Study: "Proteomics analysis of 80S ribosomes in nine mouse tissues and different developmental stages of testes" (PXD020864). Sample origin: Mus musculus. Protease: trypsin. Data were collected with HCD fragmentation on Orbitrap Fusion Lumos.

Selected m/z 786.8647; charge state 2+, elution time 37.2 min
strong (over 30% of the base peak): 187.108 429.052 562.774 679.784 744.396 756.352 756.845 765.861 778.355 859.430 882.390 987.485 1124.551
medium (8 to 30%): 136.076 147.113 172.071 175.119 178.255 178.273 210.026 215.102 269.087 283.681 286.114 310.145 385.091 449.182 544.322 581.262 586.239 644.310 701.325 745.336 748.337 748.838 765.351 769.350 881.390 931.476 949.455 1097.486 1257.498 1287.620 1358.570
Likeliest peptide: (+43.01)-QNYHQDAEAAINR
Estimated confidence: very likely, 85%
Also possible: something else, long shot, 15%
Theoretical neutral mass: 1571.7077 Da | Matched intensity: 46% | Protein: Ferritin heavy chain (Fth1, P09528) | Order not fixed by the main ion series: A7-E8, A9-N12
Ions assigned: [(175.12, "y1"), (544.32, "y5"), (744.40, "y7"), (859.43, "y8"), (987.49, "y9"), (1124.55, "y10"), (562.77, "y10^2"), (1287.62, "y11"), (644.31, "y11^2"), (701.33, "y12^2"), (172.07, "b1"), (286.11, "b2"), (449.18, "b3"), (586.24, "b4"), (269.09, "b2-NH3"), (778.36, "parent-NH3^2"), (136.08, "immonium Y")]